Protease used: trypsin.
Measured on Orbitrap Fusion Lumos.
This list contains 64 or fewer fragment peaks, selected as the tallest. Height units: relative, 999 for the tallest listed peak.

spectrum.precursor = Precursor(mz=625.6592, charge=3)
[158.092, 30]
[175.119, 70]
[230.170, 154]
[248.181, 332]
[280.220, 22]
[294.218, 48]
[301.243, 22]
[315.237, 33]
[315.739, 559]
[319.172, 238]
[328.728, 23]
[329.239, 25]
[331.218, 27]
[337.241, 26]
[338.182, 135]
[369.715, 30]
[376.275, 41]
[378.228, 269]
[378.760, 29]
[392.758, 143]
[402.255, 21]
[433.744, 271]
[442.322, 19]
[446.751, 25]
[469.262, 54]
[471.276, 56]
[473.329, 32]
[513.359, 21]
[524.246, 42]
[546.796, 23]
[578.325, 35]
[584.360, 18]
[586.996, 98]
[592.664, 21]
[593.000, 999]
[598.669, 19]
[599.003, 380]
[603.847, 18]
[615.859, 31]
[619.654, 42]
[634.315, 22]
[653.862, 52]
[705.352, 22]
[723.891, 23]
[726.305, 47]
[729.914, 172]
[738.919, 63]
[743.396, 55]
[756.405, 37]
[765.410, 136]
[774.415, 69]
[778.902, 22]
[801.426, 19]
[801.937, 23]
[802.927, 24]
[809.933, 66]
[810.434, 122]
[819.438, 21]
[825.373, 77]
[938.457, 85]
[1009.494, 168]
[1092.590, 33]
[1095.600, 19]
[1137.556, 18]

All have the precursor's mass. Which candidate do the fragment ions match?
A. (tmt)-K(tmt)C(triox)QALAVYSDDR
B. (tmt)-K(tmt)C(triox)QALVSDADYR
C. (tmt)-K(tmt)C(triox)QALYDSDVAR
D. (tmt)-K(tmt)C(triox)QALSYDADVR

(tmt)-K(tmt)C(triox)QALVSDADYR (B). Ion matches (b and y): 9 for A, 12 for B, 9 for C and 9 for D.

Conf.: 0.90
Explained peaks:
mz,ion
433.744,b3++
1009.494,y9
230.170,tag ion
338.182,y2
938.457,y8
825.373,y7
175.119,y1
469.262,b4++
294.218,b1++
726.305,y6
619.654,precursor-H2O+++
524.246,y4
158.092,y1-NH3
369.715,b2++
1137.556,y10